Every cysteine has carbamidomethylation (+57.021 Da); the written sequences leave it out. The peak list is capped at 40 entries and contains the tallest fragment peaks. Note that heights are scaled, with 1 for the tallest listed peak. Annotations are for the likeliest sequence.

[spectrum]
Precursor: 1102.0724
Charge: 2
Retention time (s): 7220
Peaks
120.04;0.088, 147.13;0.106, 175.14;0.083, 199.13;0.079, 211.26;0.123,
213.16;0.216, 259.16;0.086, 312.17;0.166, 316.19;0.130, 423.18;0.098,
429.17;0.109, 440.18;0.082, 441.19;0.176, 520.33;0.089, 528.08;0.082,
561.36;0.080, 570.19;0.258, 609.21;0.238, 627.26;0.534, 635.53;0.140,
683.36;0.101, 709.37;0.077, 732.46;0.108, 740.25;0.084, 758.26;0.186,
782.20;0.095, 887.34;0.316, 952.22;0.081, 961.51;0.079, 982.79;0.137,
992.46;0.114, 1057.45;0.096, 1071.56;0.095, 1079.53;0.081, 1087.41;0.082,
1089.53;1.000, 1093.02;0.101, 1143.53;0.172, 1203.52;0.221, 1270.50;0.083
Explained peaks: 147.13 (y1), 520.33 (y4), 635.53 (y5), 782.20 (y6), 992.46 (y8), 1089.53 (y9), 1203.52 (y10), 213.16 (b2), 312.17 (b3), 441.19 (b4), 570.19 (b5), 627.26 (b6), 758.26 (b7), 887.34 (b8), 1071.56 (y9-H2O), 423.18 (b4-H2O), 609.21 (b6-H2O), 740.25 (b7-H2O), 1093.02 (p-H2O(2+)), 120.04 (imm(F))
ID: [Acetyl]-LGVEEGMELNPPIFDLFLK
Confidence: probable
Runners-up: none in contention
Backbone bonds with an ion: 14 of 18
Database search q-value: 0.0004
Neutral mass: 2202.130 Da
Residues the ladder does not order: L1-G2, P12-I13, L16-L18

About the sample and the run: Organism: Salmonella phage SPN3US. Experimental condition: material: cells; medium: M9CA medium with glucose. Enzyme used for proteolysis: trypsin. For these measurements the instrument was Orbitrap Fusion Lumos. Fragment tolerance: 0.5 m/z.